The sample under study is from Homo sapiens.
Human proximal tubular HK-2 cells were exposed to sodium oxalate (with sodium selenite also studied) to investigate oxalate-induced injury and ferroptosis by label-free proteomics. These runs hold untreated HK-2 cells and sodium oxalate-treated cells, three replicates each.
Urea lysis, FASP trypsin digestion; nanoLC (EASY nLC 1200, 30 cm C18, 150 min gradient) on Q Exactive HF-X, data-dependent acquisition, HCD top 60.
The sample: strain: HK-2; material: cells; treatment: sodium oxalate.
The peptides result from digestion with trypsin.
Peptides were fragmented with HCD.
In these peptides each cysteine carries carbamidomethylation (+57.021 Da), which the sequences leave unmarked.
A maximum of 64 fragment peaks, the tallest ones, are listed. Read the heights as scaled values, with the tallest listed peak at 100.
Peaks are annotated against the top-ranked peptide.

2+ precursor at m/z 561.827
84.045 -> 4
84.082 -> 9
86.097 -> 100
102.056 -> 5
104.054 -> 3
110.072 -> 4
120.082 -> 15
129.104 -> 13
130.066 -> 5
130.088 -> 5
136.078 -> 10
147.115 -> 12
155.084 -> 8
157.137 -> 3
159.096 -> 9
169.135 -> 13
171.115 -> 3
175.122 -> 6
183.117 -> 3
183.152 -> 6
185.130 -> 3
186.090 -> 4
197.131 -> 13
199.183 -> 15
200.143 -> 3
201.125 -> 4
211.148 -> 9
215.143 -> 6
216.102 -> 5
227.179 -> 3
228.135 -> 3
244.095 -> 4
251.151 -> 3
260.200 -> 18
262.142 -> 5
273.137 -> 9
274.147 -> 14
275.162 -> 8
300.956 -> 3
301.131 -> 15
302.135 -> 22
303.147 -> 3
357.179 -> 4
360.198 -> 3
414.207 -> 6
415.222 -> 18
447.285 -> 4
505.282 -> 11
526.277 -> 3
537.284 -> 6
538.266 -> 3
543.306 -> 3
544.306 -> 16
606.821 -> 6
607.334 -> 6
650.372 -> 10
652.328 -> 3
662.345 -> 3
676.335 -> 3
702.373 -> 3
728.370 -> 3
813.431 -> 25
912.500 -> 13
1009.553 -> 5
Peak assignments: 86.10 [L/I immonium], 120.08 [F immonium], 136.08 [Y immonium], 175.12 [y1], 183.15 [a2], 211.15 [b2], 360.20 [int. PVY], 505.28 [y8^2], 537.28 [y4], 650.37 [y5], 813.43 [y6], 912.50 [y7], 1009.55 [y8]
Likeliest peptide: LPVYLNFTR, 99%
Modified residues: none | Elemental formula: C54H83N13O13 | Calculated mass: 1121.6233 Da | Matched intensity: 39% | Cleavages seen: 6 of 8 | From protein: Cytoplasmic dynein 1 heavy chain 1 (DYNC1H1, Q14204) | Protein's organism: Homo sapiens | Order not fixed by the main ion series: N6-T8